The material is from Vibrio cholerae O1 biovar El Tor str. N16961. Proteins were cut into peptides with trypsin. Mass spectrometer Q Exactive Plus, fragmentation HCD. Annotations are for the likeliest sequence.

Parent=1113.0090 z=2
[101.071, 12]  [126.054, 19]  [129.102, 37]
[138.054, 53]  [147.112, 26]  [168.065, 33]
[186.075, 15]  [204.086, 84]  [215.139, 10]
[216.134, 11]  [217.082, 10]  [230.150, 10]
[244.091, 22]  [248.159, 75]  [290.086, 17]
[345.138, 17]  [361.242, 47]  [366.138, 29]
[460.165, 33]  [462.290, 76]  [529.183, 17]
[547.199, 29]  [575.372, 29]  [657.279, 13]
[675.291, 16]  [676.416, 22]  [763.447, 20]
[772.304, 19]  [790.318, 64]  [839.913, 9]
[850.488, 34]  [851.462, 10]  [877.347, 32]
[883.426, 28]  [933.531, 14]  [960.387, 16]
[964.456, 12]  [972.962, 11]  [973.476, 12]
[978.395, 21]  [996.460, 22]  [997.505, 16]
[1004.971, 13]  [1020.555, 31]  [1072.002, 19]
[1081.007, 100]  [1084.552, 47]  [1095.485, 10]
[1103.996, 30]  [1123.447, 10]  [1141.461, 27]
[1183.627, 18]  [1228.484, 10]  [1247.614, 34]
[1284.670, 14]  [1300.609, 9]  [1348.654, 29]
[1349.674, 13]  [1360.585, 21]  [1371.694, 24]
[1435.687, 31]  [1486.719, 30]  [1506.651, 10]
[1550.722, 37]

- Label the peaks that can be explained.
    147.112 y1
  248.159 y2
  361.242 y3
  462.290 y4
  575.372 y5
  676.416 y6
  763.447 y7
  850.488 y8
  1084.552 y10
  1247.614 y11
  1348.654 y12
  1435.687 y13
  1550.722 y14
  839.913 y15 2+
  883.426 y16 2+
  1004.971 y18 2+
  217.082 b2
  345.138 b3
  460.165 b4
  547.199 b5
  675.291 b6
  790.318 b7
  877.347 b8
  978.395 b9
  1141.461 b10
  1228.484 b11
  129.102 y1-H2O
  230.150 y2-H2O
  1020.555 y10-CH4SO
  1284.670 y12-CH4SO
  1371.694 y13-CH4SO
  1486.719 y14-CH4SO
  972.962 y18-CH4SO 2+
  996.460 y18-NH3 2+
  529.183 b5-H2O
  657.279 b6-H2O
  772.304 b7-H2O
  960.387 b9-H2O
  1123.447 b10-H2O
  1081.007 precursor-CH4SO 2+
  1103.996 precursor-H2O 2+
  215.139 internal TL
  216.134 internal SK
  244.091 internal DQ
  101.071 imm Q

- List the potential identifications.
  1. TDQDSKDSTYSM[+15.9949]SSTLTLTK, 99%

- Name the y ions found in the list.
  y1, y2, y3, y4, y5, y6, y7, y8, y10, y11, y12, y13, y14, y15, y16 and y18.

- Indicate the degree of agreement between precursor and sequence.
  Compared with the calculated m/z (1113.0099), the error amounts to -0.8 ppm.